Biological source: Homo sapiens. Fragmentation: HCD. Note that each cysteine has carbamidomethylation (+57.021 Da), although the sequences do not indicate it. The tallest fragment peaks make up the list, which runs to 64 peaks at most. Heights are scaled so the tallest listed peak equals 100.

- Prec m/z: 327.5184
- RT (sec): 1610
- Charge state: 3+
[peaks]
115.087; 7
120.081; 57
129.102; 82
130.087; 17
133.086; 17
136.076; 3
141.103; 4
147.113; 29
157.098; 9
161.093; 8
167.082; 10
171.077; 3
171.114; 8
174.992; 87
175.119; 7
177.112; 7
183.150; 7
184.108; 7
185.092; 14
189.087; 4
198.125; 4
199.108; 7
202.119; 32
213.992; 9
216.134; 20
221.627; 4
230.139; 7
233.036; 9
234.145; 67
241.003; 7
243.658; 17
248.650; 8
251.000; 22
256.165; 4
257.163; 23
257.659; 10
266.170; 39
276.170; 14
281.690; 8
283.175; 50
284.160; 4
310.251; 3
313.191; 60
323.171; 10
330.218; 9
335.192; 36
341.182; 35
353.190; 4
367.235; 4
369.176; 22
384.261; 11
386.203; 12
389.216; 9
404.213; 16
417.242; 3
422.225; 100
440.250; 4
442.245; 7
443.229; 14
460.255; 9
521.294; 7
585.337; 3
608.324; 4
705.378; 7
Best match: FKPSVSTSK, secure, 99%
Elemental formula: C44H73N11O14 | Calculated monoisotopic mass: 979.5338 Da | Precursor error: -0.5 ppm | Intensity explained: 44% | Bonds covered: 8 of 8 | Source protein: Electrogenic aspartate/glutamate antiporter SLC25A13, mitochondrial (SLC25A13, Q9UJS0) | Location: 661-669
Fragment matches: 120.08 = immonium F, 129.10 = y(1)-H2O, 130.09 = y(1)-NH3, 147.11 = y(1), 216.13 = y(2)-H2O, 221.63 = b(4)-H2O 2+, 234.15 = y(2), 276.17 = b(2), 284.16 = internal PSV, 335.19 = y(3), 353.19 = y(7) 2+, 404.21 = y(4)-H2O, 417.24 = y(8) 2+, 422.23 = y(4), 442.25 = b(4)-H2O, 443.23 = b(4)-NH3, 460.26 = b(4), 521.29 = y(5), 608.32 = y(6), 705.38 = y(7)